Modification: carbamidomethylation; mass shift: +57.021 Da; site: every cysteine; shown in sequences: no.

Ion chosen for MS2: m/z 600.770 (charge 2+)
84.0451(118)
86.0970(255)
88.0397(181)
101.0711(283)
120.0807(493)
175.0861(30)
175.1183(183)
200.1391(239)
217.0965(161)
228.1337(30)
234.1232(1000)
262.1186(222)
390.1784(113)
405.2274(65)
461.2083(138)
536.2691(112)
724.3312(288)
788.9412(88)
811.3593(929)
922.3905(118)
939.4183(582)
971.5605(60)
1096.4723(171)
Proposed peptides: {"NFQSGMMMVR": "99%"}
Monoisotopic mass: 1199.5250 Da | Explained intensity: 79% | Cleavages seen: 6 of 9 | Protein match: oligopeptidase A (prlC, Q88RN3) | Protein positions: 542-551 | Observed mass: 1199.525 Da | Residues the ladder does not order: N1-F2, G5-M6, M8-V9
Annotated peaks:
84.0451(118) (imm. Q-NH3)
86.0970(255) (?)
88.0397(181) (?)
101.0711(283) (imm. Q)
120.0807(493) (imm. F)
175.0861(30) (?)
175.1183(183) (y1)
200.1391(239) (?)
217.0965(161) (?)
228.1337(30) (?)
234.1232(1000) (a2)
262.1186(222) (b2)
390.1784(113) (b3)
405.2274(65) (y3)
461.2083(138) (y8-H2O(2+))
536.2691(112) (y4)
724.3312(288) (y6)
788.9412(88) (?)
811.3593(929) (y7)
922.3905(118) (y8-NH3)
939.4183(582) (y8)
971.5605(60) (?)
1096.4723(171) (?)

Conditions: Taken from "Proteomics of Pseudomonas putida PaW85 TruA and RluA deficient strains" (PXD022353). Material from Pseudomonas putida KT2440 was analysed. Conditions of this sample: strain: PaW85 (KT2440 isogenic); material: whole cells; genotype: truA deletion; medium: M9 glucose + casamino acids; time: mid-log phase. Digestion of the proteins employed trypsin. Acquisition was done on LTQ Orbitrap XL.